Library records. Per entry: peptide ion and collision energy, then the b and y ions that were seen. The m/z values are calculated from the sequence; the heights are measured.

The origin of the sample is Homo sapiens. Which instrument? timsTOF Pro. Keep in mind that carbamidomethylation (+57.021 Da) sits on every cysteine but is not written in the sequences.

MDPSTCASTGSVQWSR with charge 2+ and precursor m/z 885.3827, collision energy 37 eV
[344.127,100] [b3]
[576.289,83] [y4]
[431.159,74] [b4]
[448.230,59] [y3]
[1339.606,58] [y12]
[763.275,47] [b7]
[1078.528,47] [y10]
[819.411,46] [y7]
[262.151,41] [y2]
[675.357,41] [y5]
[920.458,34] [y8]
[1095.408,27] [b11]
[1523.691,27] [y14]
[1322.535,26] [b13]
[1007.490,23] [y9]
[850.307,21] [b8]
[1238.558,20] [y11]
[692.238,16] [b6]
[762.389,10] [y6]
[1508.615,10] [b14]

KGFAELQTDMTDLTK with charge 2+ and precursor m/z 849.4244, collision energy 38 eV
[708.360,100] [y6]
[248.160,96] [y2]
[476.271,91] [y4]
[646.356,83] [b6]
[533.272,55] [b5]
[361.245,40] [y3]
[1337.604,35] [b12]
[924.434,32] [y8]
[1551.736,31] [b14]
[774.414,27] [b7]
[1222.577,27] [b11]
[577.319,12] [y5]

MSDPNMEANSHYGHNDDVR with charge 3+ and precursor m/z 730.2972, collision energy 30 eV
[928.392,100] [y16 2+]
[1029.422,56] [y18 2+]
[692.803,55] [y12 2+]
[545.202,50] [b5]
[556.747,50] [y9 2+]
[607.732,45] [b11 2+]
[600.263,43] [y10 2+]
[274.187,42] [y2]
[812.365,37] [y7]
[334.107,34] [b3]
[757.324,32] [y13 2+]
[958.352,32] [b17 2+]
[676.243,32] [b6]
[822.845,31] [y14 2+]
[618.284,26] [y5]
[657.284,26] [y11 2+]
[1199.519,25] [y10]
[786.304,24] [b14 2+]
[1077.398,22] [b10]
[985.906,20] [y17 2+]
[389.214,19] [y3]
[755.343,14] [y6]
[879.866,14] [y15 2+]
[975.428,13] [y8]

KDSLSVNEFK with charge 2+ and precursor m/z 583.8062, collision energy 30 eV
[1038.510,100] [y9]
[537.267,56] [y4]
[244.129,55] [b2]
[923.483,49] [y8]
[723.367,37] [y6]
[294.181,36] [y2]
[444.245,35] [b4]
[836.451,33] [y7]
[744.389,25] [b7]
[1020.500,25] [b9]
[630.346,23] [b6]
[423.224,19] [y3]
[873.431,19] [b8]
[331.161,15] [b3]
[636.335,11] [y5]
[531.277,5] [b5]

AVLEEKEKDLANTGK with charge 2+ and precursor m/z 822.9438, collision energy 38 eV
[305.182,100] [y3]
[413.239,81] [b4]
[490.262,67] [y5]
[975.511,67] [y9]
[718.373,55] [y7]
[927.515,53] [b8]
[542.282,49] [b5]
[846.468,49] [y8]
[1042.542,37] [b9]
[419.225,33] [y4]
[1155.626,31] [b10]
[603.346,12] [y6]
[1103.605,12] [y10]

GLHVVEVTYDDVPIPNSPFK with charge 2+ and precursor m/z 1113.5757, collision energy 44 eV
[734.420,100] [b7]
[407.240,59] [b4]
[1113.594,58] [y10]
[1113.557,54] [b10]
[506.309,49] [b5]
[899.499,45] [y8]
[689.362,44] [y6]
[635.351,43] [b6]
[308.172,41] [b3]
[1391.684,39] [y12]
[391.234,33] [y3]
[1591.800,33] [y14]
[998.531,26] [b9]
[1228.621,21] [y11]
[1492.732,20] [y13]
[478.266,18] [y4]
[802.446,18] [y7]
[1327.653,9] [b12]
[835.467,8] [b8]
[1228.584,8] [b11]
[1537.790,8] [b14]

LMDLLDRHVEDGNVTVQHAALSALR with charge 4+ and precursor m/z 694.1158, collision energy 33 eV
[419.748,100] [y8 2+]
[630.393,72] [y6]
[583.836,55] [y11 2+]
[838.489,55] [y8]
[547.295,50] [b9 2+]
[804.396,50] [b14 2+]
[776.416,49] [y15 2+]
[854.920,48] [b15 2+]
[966.548,48] [y9]
[611.816,44] [b10 2+]
[359.240,37] [y3]
[968.483,37] [b17 2+]
[718.902,36] [y14 2+]
[754.862,17] [b13 2+]
[701.430,16] [y7]
[890.471,15] [y17 2+]
[701.354,10] [b6]
[994.514,8] [b8]
[446.272,7] [y4]
[1065.616,7] [y10]

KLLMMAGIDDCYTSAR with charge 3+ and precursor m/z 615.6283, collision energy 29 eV
[434.236,100] [y4]
[1088.548,91] [b10]
[544.778,72] [b10 2+]
[579.248,66] [y10 2+]
[745.410,66] [b7]
[872.357,65] [y7]
[597.299,62] [y5]
[487.264,61] [b9 2+]
[614.767,61] [y11 2+]
[486.311,60] [b4]
[757.330,58] [y6]
[688.388,48] [b6]
[379.169,45] [y6 2+]
[333.188,39] [y3]
[987.384,39] [y8]
[1157.489,26] [y10]
[756.848,24] [b13 2+]
[617.351,23] [b5]
[858.494,20] [b8]
[1100.468,20] [y9]
[973.521,11] [b9]
[1248.578,9] [b11]

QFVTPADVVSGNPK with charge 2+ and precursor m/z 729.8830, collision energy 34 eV
[244.166,100] [y2]
[983.516,100] [y10]
[886.463,92] [y9]
[815.426,54] [y8]
[476.250,51] [b4]
[1312.653,51] [b13]
[601.330,49] [y6]
[1183.632,49] [y12]
[375.203,46] [b3]
[502.262,43] [y5]
[573.303,40] [b5]
[1084.563,35] [y11]
[276.134,23] [b2]
[759.367,21] [b7]
[858.436,20] [b8]
[644.340,19] [b6]
[700.399,18] [y7]
[415.230,9] [y4]
[1330.700,9] [y13]

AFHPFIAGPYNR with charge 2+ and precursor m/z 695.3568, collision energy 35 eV
[356.172,100] [b3]
[1034.542,57] [y9]
[677.337,30] [y6]
[600.293,27] [b5]
[790.421,23] [y7]
[713.377,23] [b6]
[549.278,19] [y4]
[937.489,18] [y8]
[938.488,17] [b9]
[606.299,16] [y5]
[1215.595,10] [b11]
[453.224,9] [b4]
[841.436,9] [b8]
[784.414,7] [b7]
[1171.601,7] [y10]